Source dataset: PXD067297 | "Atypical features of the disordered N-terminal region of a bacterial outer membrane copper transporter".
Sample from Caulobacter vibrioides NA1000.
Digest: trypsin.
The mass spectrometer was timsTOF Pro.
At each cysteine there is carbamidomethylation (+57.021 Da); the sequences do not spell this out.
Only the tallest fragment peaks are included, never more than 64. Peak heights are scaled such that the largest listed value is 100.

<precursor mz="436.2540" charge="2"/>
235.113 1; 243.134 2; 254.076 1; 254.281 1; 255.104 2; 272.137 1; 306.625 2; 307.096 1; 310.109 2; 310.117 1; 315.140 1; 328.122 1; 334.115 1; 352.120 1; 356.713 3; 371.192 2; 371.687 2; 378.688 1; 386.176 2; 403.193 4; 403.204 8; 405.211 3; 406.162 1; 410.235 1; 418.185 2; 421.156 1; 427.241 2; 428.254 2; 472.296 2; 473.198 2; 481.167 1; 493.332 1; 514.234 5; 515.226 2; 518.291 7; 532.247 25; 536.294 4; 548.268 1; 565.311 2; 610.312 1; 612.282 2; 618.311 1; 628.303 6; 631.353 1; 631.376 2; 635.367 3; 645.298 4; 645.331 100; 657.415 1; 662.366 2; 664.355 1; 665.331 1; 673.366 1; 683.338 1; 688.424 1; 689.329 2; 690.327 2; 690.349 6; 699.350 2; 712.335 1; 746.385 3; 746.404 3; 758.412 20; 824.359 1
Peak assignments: 243.134 (int LE), 272.137 (y2-NH3), 371.192 (y6-NH3++), 386.176 (y3-NH3), 403.204 (y3), 427.241 (precursor-H2O++), 514.234 (y4-H2O), 515.226 (y4-NH3), 532.247 (y4), 628.303 (y5-NH3), 645.331 (y5), 758.412 (y6)
ID: IILENNR, probability 0.99
PTMs: none | Molecular formula: C37H66N12O12 | Calculated monoisotopic mass: 870.4923 Da | Error: +1.3 ppm | Share of listed intensity explained: 63% | Backbone bonds with an ion: 4 of 6 | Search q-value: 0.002 | Source protein: Glycine--tRNA ligase beta subunit (glyS, A0A0H3C804) | Location: 479-485 | Taxon: Caulobacter vibrioides